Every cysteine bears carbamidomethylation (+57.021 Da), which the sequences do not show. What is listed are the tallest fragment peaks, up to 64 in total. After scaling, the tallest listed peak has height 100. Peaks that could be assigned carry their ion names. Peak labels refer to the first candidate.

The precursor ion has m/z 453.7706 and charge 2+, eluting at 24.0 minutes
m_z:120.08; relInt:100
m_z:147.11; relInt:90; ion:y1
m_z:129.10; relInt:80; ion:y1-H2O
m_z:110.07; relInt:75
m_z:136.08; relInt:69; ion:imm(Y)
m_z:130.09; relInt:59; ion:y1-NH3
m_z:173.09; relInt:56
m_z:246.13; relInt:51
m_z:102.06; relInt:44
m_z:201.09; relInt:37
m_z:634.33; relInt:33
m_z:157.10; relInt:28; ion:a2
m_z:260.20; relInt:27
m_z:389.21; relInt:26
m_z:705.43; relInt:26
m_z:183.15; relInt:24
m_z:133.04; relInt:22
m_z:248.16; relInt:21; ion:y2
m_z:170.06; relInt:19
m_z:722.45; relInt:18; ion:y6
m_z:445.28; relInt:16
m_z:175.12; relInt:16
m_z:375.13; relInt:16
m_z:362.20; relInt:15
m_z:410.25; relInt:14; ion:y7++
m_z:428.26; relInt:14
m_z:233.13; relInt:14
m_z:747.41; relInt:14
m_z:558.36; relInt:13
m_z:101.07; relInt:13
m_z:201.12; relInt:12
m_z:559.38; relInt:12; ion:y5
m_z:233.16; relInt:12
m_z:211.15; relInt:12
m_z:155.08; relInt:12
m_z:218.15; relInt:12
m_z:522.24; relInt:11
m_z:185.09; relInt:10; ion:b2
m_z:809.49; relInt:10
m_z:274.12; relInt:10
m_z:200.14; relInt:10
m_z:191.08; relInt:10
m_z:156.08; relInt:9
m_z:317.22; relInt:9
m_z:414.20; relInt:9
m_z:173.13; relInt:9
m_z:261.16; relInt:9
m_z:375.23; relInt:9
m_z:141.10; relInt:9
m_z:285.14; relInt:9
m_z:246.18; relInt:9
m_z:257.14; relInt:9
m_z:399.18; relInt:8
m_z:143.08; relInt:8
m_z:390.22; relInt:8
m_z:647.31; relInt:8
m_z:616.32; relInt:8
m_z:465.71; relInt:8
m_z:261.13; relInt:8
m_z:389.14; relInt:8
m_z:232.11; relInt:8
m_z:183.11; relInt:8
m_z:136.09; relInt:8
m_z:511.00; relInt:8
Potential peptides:
1) SPYVVLTK: 99%
Modified residues: none | Precursor mass error: +4.9 ppm | Backbone bonds with an ion: 5 of 7 | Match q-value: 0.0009 | Neutral mass: 905.527 Da

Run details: Recorded for this sample: organism: Plasmodium falciparum; strain: NF54; extract: streptavidin pull-down of biotinylated proteins; method: nanoLC-MS/MS Orbitrap Exploris 480 DDA positive mode. The enzyme used for digestion was trypsin. Ion dissociation was performed by HCD.